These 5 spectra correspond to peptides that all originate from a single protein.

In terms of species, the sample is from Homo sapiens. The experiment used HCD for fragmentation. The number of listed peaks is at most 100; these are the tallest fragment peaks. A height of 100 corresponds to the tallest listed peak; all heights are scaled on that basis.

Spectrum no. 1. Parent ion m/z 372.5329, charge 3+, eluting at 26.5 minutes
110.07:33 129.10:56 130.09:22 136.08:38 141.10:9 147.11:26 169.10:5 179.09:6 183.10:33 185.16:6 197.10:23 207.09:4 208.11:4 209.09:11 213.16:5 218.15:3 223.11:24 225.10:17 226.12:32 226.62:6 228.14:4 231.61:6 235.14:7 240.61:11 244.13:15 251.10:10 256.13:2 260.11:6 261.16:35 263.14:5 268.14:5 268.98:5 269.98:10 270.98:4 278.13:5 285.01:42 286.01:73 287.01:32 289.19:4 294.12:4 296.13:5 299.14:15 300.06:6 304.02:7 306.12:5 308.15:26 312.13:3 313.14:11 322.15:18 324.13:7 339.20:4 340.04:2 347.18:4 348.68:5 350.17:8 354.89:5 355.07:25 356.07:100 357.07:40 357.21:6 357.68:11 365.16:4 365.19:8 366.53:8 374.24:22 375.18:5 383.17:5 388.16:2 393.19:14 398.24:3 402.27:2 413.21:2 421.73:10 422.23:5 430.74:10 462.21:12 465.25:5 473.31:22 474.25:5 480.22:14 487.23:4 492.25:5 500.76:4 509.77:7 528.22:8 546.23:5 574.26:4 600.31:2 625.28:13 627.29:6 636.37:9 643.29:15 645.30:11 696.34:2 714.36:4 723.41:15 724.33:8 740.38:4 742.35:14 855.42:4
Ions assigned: 147.11 = y1 +K | 261.16 = y2 +N | 374.24 = y3 +L | 473.31 = y4 +V | 636.37 = y5 +Y | 723.41 = y6 +S | 430.74 = y7 2+ +H | 474.25 = y8 2+ +S | 509.77 = y9 2+ +A | 169.10 = b2 +PA | 256.13 = b3 +S | 393.19 = b4 +H | 197.10 = b4 2+ | 480.22 = b5 +S | 240.61 = b5 2+ | 643.29 = b6 +Y | 322.15 = b6 2+ | 742.35 = b7 +V | 129.10 = y1-H2O | 130.09 = y1-NH3 | 244.13 = y2-NH3 | 357.21 = y3-NH3 | 421.73 = y7-H2O 2+ | 422.23 = y7-NH3 2+ | 465.25 = y8-H2O 2+ | 500.76 = y9-H2O 2+ | 375.18 = b4-H2O | 462.21 = b5-H2O | 231.61 = b5-H2O 2+ | 625.28 = b6-H2O | 313.14 = b6-H2O 2+ | 141.10 = a2 | 228.14 = a3 | 365.19 = a4 | 714.36 = a7 | 366.53 = precursor-H2O 3+ | 278.13 = int(ASH-H2O) | 294.12 = int(SHS-H2O) | 296.13 = int(ASH) | 312.13 = int(SHS) | 350.17 = int(SYV) | 383.17 = int(ASHS) | 388.16 = int(HSY) | 487.23 = int(HSYV) | 110.07 = immonium H | 136.08 = immonium Y
Putative peptide: PASHSYVLNK, near certain, 99%

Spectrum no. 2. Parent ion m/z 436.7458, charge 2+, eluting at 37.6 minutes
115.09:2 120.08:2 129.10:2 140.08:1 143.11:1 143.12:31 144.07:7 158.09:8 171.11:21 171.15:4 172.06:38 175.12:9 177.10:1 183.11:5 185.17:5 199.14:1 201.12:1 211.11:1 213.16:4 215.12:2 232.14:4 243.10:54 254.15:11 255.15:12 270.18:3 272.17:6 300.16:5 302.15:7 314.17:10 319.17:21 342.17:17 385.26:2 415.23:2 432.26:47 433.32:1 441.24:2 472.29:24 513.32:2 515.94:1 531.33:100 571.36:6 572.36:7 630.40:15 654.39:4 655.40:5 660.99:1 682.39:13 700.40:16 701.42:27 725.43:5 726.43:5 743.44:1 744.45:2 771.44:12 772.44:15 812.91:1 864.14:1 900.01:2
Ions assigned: 175.12 = y1 +R | 232.14 = y2 +G | 319.17 = y3 +S | 432.26 = y4 +I | 531.33 = y5 +V | 630.40 = y6 +V | 172.06 = b1 +(+42.01)-E | 243.10 = b2 +A | 342.17 = b3 +V | 441.24 = b4 +V | 158.09 = y1-NH3 | 215.12 = y2-NH3 | 302.15 = y3-NH3 | 415.23 = y4-NH3 | 513.32 = y5-H2O | 144.07 = a1 | 314.17 = a3 | 143.12 = int(AV-CO) | 171.11 = int(AV) | 171.15 = int(VV-CO) | 183.11 = int(IS-H2O) | 185.17 = int(VI-CO) | 199.14 = int(VV) | 201.12 = int(IS) | 213.16 = int(VI) | 270.18 = int(AVV)
Putative peptide: (+42.01)-EAVVISGR, near certain, 99%

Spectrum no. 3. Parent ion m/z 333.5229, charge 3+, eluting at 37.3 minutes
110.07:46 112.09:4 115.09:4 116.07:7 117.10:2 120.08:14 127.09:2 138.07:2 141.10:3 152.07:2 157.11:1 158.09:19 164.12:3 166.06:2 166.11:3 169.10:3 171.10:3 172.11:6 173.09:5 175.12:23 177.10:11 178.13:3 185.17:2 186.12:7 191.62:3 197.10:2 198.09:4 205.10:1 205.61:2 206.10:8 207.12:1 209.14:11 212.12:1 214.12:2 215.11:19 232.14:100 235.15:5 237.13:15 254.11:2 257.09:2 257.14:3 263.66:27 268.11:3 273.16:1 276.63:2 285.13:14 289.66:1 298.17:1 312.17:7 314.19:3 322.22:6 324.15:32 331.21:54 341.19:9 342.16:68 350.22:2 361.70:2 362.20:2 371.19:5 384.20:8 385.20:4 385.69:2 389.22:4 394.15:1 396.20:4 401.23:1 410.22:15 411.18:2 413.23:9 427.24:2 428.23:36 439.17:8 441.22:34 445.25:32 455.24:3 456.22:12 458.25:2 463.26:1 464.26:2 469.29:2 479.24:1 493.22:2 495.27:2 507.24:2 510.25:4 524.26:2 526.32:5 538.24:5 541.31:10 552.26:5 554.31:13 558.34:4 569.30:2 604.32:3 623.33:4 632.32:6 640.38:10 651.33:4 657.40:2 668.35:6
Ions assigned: 175.12 = y1 +R | 232.14 = y2 +G | 331.21 = y3 +V | 166.11 = y3 2+ | 445.25 = y4 +N | 558.34 = y5 +I | 205.10 = b2 +GF | 342.16 = b3 +H | 441.22 = b4 +V | 554.31 = b5 +I | 668.35 = b6 +N | 157.11 = y1-H2O | 158.09 = y1-NH3 | 215.11 = y2-NH3 | 427.24 = y4-H2O | 428.23 = y4-NH3 | 541.31 = y5-NH3 | 640.38 = y6-NH3 | 389.22 = y7-NH3 2+ | 324.15 = b3-H2O | 651.33 = b6-NH3 | 177.10 = a2 | 413.23 = a4 | 526.32 = a5 | 186.12 = int(NV-CO) | 209.14 = int(HV-CO) | 214.12 = int(NV) | 237.13 = int(HV) | 257.14 = int(FH-CO) | 285.13 = int(FH) | 350.22 = int(HVI) | 384.20 = int(FHV) | 464.26 = int(HVIN) | 110.07 = immonium H | 112.09 = immonium R-NH3 | 120.08 = immonium F
Putative peptide: GFHVINVGR, near certain, 99%

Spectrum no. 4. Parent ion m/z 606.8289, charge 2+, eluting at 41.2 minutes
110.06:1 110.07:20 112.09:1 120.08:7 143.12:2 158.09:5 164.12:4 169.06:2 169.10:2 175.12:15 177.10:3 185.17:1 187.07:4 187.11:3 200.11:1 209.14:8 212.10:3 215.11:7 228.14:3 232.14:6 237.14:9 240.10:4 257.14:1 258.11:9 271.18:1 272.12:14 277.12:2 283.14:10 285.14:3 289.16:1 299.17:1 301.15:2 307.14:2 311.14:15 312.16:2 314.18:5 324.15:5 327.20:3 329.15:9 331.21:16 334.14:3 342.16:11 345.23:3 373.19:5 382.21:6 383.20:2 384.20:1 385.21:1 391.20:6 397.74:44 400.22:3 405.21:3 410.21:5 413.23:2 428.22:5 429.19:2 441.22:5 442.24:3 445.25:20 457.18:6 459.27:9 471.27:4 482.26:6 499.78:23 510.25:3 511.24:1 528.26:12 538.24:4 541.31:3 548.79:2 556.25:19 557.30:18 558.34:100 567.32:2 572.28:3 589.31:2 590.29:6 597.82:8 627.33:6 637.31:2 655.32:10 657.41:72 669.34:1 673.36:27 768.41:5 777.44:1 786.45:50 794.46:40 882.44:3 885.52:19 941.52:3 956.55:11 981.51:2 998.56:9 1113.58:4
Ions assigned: 175.12 = y1 +R | 232.14 = y2 +G | 331.21 = y3 +V | 445.25 = y4 +N | 558.34 = y5 +I | 657.41 = y6 +V | 794.46 = y7 +H | 397.74 = y7 2+ | 471.27 = y8 2+ +F | 998.56 = y9 +G | 499.78 = y9 2+ | 1113.58 = y10 +D | 557.30 = y10 2+ | 215.11 = b2 +VD | 272.12 = b3 +G | 556.25 = b5 +FH | 655.32 = b6 +V | 768.41 = b7 +I | 882.44 = b8 +N | 981.51 = b9 +V | 158.09 = y1-NH3 | 314.18 = y3-NH3 | 541.31 = y5-NH3 | 777.44 = y7-NH3 | 548.79 = y10-NH3 2+ | 538.24 = b5-H2O | 637.31 = b6-H2O | 187.11 = a2 | 528.26 = a5 | 627.33 = a6 | 597.82 = precursor-H2O 2+ | 209.14 = int(HV-CO) | 228.14 = int(IN) | 237.14 = int(HV) | 257.14 = int(FH-CO) | 285.14 = int(FH) | 327.20 = int(VIN) | 342.16 = int(GFH) | 384.20 = int(FHV) | 457.18 = int(DGFH) | 110.07 = immonium H | 112.09 = immonium R-NH3 | 120.08 = immonium F
Putative peptide: VDGFHVINVGR, near certain, 99%

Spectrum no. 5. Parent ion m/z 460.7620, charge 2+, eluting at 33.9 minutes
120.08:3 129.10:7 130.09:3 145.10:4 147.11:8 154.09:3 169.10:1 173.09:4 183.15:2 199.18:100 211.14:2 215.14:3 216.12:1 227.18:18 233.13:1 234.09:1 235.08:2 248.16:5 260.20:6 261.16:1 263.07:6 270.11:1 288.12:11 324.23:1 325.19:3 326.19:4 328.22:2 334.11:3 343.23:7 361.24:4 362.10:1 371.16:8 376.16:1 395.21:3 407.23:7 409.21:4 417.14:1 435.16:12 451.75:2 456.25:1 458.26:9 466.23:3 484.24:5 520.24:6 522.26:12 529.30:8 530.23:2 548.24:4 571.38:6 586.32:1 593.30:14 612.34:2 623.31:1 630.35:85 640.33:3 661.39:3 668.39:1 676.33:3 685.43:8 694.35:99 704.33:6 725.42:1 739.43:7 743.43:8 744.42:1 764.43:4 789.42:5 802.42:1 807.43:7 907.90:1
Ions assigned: 147.11 = y1 +K | 260.20 = y2 +I | 407.23 = y3 +M(+15.99) | 522.26 = y4 +D | 593.30 = y5 +A | 694.35 = y6 +T | 807.43 = y7 +I | 227.18 = b2 +LI | 328.22 = b3 +T | 129.10 = y1-H2O | 130.09 = y1-NH3 | 343.23 = y3-CH4SO | 458.26 = y4-CH4SO | 529.30 = y5-CH4SO | 630.35 = y6-CH4SO | 676.33 = y6-H2O | 743.43 = y7-CH4SO | 789.42 = y7-H2O | 395.21 = y7-H2O 2+ | 199.18 = a2 | 451.75 = precursor-H2O 2+ | 145.10 = int(TA-CO) | 173.09 = int(TA) | 215.14 = int(IT) | 235.08 = int(DM(+15.99)-CO) | 263.07 = int(DM(+15.99)) | 270.11 = int(TAD-H2O) | 288.12 = int(TAD) | 334.11 = int(ADM(+15.99)) | 376.16 = int(DM(+15.99)I) | 435.16 = int(TADM(+15.99))
Putative peptide: LITADM(+15.99)IK, near certain, 99%

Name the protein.
Bifunctional methylenetetrahydrofolate dehydrogenase/cyclohydrolase, mitochondrial (MTHFD2, P13995).

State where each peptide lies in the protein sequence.
EAVVISGR (36-43), PASHSYVLNK (79-88), VDGFHVINVGR (154-164), GFHVINVGR (156-164), LITADMIK (259-266).

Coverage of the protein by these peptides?
37 out of 350 residues (11%).